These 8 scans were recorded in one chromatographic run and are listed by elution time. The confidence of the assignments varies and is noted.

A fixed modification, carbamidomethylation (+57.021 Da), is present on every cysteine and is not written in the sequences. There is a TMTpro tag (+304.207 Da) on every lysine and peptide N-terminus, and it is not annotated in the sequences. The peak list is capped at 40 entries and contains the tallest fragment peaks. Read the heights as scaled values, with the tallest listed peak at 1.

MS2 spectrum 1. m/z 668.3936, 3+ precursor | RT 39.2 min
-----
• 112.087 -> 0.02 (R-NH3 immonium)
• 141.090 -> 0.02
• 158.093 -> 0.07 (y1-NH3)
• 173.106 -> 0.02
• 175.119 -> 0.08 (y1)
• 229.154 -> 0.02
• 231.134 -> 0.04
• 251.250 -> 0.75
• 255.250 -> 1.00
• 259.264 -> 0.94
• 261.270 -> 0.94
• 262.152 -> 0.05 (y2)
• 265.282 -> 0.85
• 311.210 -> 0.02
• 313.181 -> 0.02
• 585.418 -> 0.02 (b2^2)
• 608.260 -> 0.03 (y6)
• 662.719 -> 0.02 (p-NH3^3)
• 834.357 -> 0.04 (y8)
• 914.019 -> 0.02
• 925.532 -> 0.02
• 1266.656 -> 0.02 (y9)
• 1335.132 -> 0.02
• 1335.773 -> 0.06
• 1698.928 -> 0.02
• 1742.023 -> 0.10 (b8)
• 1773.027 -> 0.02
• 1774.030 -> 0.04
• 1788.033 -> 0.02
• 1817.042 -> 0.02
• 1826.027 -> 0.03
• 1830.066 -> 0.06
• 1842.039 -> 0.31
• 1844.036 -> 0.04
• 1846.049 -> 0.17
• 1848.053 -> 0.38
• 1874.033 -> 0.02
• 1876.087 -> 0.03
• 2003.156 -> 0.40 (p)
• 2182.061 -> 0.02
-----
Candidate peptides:
  KKPESSGDSR, highly likely, 90%
Molecular formula: C67[13C]21H150N18[15N]6O27
Cleavages seen: 5 of 9

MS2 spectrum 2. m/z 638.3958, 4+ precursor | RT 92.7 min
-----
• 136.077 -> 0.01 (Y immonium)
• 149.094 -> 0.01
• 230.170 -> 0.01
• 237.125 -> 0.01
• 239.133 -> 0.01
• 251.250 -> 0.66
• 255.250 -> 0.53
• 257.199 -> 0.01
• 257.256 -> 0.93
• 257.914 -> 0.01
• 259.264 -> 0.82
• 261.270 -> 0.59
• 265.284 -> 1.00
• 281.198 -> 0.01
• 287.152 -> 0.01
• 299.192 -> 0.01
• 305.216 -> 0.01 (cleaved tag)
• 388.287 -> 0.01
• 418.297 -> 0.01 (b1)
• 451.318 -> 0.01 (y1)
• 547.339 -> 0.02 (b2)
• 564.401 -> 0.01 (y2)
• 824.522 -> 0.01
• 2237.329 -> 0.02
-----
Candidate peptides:
  LEKPAKYEDIK, highly likely, 90%
Molecular formula: C93[13C]28H200N18[15N]8O31
Cleavages seen: 4 of 10

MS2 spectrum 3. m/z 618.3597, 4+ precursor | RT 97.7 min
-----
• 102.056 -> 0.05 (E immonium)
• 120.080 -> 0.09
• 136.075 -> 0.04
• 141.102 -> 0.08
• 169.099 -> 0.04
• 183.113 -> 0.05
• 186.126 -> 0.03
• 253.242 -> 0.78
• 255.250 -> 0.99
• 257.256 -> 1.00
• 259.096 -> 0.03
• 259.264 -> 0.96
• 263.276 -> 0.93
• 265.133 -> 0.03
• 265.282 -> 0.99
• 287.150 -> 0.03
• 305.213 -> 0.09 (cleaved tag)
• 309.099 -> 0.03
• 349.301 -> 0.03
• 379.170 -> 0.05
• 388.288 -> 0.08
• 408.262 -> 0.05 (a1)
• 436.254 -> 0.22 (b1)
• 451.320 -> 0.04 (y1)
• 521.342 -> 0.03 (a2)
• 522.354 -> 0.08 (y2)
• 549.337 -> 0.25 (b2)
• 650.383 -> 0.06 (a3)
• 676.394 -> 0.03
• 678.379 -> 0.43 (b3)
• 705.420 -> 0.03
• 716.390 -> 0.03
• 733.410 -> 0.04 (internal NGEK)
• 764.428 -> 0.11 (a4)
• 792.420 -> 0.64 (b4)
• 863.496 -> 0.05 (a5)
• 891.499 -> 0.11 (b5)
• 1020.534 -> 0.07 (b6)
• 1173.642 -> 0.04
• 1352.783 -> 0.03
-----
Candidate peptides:
  MLENVEVNGEKPAK, almost certain, 99%
Molecular formula: C90[13C]21H187N21[15N]6O32S
Cleavages seen: 8 of 13

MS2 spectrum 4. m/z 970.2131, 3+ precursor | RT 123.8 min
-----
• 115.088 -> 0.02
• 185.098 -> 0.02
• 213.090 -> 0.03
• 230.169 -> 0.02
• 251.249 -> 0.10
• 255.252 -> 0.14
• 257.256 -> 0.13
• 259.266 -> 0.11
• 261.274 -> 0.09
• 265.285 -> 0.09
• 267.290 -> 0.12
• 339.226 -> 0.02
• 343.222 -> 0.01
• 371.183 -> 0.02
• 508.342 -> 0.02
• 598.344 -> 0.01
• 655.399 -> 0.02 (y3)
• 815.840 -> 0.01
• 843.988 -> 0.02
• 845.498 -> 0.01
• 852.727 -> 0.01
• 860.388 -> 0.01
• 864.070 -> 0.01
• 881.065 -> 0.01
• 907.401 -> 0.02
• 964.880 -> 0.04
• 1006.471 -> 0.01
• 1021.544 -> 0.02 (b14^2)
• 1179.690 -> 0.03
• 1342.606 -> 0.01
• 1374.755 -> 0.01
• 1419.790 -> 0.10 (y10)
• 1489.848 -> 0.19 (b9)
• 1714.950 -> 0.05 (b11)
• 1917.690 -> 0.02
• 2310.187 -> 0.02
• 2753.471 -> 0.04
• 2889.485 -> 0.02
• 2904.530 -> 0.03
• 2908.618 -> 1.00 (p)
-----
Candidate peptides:
  DKGPATPDVPQPDDLVGFK, about even, 60%

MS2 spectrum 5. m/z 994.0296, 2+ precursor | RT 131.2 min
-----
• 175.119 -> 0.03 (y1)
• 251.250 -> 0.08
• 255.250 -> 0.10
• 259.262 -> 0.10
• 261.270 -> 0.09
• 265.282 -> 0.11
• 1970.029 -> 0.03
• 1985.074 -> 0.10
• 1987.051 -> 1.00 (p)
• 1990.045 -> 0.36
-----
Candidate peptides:
  EASAGNLQSLYQFVR, about even, 60%

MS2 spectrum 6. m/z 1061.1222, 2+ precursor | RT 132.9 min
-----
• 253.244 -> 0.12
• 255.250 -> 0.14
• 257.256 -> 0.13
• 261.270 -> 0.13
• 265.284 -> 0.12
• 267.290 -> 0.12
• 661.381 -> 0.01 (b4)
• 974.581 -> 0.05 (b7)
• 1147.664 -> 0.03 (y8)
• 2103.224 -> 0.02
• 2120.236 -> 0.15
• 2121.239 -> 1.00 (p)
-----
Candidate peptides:
  LGADVTLPSVQGDLK, about even, 60%

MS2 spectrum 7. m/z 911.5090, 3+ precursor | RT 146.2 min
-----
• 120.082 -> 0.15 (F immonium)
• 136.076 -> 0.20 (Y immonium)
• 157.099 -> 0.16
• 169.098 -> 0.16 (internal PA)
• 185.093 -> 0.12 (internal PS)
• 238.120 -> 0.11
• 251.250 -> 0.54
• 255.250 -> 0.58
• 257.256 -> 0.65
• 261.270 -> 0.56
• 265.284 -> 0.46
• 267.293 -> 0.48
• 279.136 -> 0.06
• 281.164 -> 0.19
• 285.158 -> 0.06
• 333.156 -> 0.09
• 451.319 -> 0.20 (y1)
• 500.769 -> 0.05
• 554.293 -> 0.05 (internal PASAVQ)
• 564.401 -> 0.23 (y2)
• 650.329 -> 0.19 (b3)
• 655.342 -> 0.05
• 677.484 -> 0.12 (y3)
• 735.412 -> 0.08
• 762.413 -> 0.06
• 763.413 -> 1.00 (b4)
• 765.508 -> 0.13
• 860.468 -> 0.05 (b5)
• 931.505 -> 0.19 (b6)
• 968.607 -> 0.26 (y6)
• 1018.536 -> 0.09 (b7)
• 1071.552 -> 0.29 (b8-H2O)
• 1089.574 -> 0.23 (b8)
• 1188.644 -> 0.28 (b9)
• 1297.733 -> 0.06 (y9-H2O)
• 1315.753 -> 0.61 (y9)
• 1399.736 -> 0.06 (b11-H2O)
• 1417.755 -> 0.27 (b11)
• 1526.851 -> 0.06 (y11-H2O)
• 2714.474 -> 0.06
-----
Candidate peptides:
  ESEIPASAVQTPSYGFSLLK, almost certain, 99%
Molecular formula: C112[13C]14H200N24[15N]4O38
Cleavages seen: 12 of 19

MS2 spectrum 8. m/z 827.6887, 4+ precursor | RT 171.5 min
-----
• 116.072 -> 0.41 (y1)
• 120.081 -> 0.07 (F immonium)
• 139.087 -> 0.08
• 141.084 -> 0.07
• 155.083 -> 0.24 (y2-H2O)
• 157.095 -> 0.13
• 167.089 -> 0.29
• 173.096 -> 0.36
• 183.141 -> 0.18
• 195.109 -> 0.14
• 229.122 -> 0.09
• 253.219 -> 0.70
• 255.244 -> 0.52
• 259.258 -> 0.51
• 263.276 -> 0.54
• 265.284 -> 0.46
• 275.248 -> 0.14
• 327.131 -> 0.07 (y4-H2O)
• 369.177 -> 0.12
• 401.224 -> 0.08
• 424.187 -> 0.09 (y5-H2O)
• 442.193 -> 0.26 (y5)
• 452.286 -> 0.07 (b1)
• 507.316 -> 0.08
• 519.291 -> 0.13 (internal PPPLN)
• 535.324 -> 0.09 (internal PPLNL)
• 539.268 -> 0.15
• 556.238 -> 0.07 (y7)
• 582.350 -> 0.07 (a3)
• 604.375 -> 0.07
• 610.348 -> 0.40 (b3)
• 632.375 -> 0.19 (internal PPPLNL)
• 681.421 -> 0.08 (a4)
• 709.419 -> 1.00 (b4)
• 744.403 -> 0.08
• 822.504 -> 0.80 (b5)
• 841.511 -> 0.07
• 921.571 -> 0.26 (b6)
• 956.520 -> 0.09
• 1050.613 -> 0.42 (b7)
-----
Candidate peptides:
  FSAVLVEPPPLNLPSASLSSQELAGGPGDGP, highly likely, 90%
Molecular formula: C142[13C]7H236N34[15N]2O48
Cleavages seen: 9 of 30

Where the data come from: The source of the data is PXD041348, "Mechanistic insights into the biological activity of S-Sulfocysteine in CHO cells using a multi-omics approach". The biological material was derived from Cricetulus griseus. The sample: run type: fraction series; strain: CHO-K1 GS; material: cells; extract: tryptic peptides, high pH reversed-phase fraction; fraction: fraction 3. Digestion of the proteins employed trypsin. Instrument of acquisition: timsTOF Pro.